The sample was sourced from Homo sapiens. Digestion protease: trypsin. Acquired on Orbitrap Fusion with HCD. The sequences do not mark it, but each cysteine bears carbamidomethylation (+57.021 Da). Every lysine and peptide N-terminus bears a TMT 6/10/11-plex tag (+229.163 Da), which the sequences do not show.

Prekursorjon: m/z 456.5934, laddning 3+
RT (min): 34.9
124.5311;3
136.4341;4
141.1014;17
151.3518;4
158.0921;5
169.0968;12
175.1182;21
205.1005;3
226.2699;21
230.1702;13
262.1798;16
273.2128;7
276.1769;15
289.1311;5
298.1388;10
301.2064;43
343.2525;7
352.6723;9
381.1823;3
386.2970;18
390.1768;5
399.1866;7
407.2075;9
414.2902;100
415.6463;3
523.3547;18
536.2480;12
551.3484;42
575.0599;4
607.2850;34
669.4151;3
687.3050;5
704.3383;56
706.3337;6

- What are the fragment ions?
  {"b2": 414.2902, "y6": 704.3383, "b1": 301.2064, "b3": 551.3484, "y5": 607.2850, "y1": 175.1182, "a3": 523.3547, "a2": 386.2970, "int. PA-CO": 141.1014, "b3++": 276.1769, "whole tag": 230.1702, "y4": 536.2480, "int. PA": 169.0968, "int. PAE": 298.1388, "y3": 407.2075, "y6++": 352.6723, "a1": 273.2128, "int. PAET": 399.1866, "y3-NH3": 390.1768, "y1-NH3": 158.0921, "y6-NH3": 687.3050, "y2-NH3": 289.1311}

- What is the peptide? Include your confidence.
  AIHLPAETMR
Certainty: confident

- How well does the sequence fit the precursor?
  The calculated value is m/z 456.5937, and the resulting error is -0.7 ppm.